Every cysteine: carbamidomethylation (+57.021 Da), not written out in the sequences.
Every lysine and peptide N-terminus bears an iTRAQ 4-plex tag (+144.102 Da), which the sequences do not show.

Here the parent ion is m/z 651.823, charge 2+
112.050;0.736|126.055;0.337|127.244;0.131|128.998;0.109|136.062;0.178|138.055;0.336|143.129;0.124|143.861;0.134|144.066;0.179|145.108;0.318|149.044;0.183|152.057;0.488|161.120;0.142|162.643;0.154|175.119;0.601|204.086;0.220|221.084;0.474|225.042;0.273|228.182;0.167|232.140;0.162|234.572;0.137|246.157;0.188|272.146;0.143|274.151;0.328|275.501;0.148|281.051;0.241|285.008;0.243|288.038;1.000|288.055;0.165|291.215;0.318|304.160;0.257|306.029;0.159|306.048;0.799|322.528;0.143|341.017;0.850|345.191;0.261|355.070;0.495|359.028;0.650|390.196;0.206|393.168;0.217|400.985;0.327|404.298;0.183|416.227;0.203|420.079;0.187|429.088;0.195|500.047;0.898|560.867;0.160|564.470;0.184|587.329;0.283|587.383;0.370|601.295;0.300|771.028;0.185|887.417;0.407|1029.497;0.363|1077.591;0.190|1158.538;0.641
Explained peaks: [(175.119, "y(1) +R"), (304.160, "y(2) +E"), (601.295, "y(5) +PAE"), (887.417, "y(8) +ASQ"), (1029.497, "y(10) +AA"), (274.151, "b(1) +E"), (345.191, "b(2) +A"), (416.227, "b(3) +A"), (246.157, "a(1)"), (145.108, "whole tag")]
Proposed sequence: EAAASQPAEER (confident)
Calculated mass: 1301.6333 Da | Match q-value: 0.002 | Stretches of unproven order: A4-Q6, P7-E9

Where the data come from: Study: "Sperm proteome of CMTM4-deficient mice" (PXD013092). Sample from Mus musculus. Sample conditions: material: sperm; itraq mix: Cmtm4 knockout and wild type. The digestion used trypsin. Acquisition was done on Q Exactive.